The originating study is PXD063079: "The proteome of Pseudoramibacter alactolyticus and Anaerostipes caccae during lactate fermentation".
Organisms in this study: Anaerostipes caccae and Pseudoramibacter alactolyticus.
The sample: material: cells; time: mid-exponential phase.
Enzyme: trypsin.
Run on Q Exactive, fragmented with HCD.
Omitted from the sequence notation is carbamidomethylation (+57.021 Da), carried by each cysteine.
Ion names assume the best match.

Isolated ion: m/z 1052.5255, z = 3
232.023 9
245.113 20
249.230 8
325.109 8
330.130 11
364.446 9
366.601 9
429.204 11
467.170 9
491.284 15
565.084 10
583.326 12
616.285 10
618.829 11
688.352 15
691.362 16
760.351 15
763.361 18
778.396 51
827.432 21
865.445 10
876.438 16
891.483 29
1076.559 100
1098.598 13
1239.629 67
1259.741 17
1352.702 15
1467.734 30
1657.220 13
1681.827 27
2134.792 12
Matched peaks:
1076.56  b10+
1239.63  y12+
778.40  y8+
1467.73  y14+
891.48  y9+
1681.83  y16+
763.36  b7+
691.36  y7+
876.44  b8+
1352.70  y13+
491.28  y5+
330.13  int DVD
616.29  b6+
Candidate: VSSIDNFISINNAVDVDLYGQISAESSGIK
Assignment confidence: 0.90
PTMs: none
Molecular formula: C137H219N35O50
Calculated mass: 3154.5670 Da
Observed mass: 3154.555 Da